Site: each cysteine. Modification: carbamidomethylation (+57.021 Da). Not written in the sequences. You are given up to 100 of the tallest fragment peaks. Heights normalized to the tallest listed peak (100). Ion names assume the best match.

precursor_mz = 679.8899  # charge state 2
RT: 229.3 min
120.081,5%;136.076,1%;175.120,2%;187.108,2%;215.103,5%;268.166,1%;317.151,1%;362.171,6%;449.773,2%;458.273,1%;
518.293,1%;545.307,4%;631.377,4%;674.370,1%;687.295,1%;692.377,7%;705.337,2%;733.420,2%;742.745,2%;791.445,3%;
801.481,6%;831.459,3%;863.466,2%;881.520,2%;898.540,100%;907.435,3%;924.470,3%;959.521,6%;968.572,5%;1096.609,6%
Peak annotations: 175.120 [y1 +R], 518.293 [y4 +TLE], 631.377 [y5 +L], 801.481 [y7 +GI], 898.540 [y8 +P], 449.773 [y8^2], 215.103 [b2 +DV], 362.171 [b3 +F], 881.520 [y8-NH3], 187.108 [a2], 268.166 [internal PGI], 120.081 [imm. F]
Proposed peptide: DVFVPGILTLER
Probability correct: 99%
Molecular formula: C63H103N15O18
Theoretical neutral mass: 1357.7606 Da
Mass error: +3.5 ppm
Explained intensity: 72%
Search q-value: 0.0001
Protein match: Oxidation resistance protein 1 (BN1205_072460, B9QAT0)
Order not shown by the fragments: D1-V2, G6-I7, T9-E11

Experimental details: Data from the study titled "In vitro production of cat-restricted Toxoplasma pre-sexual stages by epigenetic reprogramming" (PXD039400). Species listed for the study: Homo sapiens and Toxoplasma gondii RH. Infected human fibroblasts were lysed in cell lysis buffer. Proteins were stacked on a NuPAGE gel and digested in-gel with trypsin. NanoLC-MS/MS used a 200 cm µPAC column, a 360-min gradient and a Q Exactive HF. Experimental condition: strain: RH AP2XII-1 mAID / AP2XI-2 mAID; material: infected human foreskin fibroblast cells; genotype: AP2XII-1 and AP2XI-2 conditional double knockdown (auxin-inducible degron); treatment: indole-3-acetic acid (AP2 depletion); time: 48 h; medium: DMEM with 10% fetal bovine serum. Digested with trypsin. Instrument: Q Exactive HF.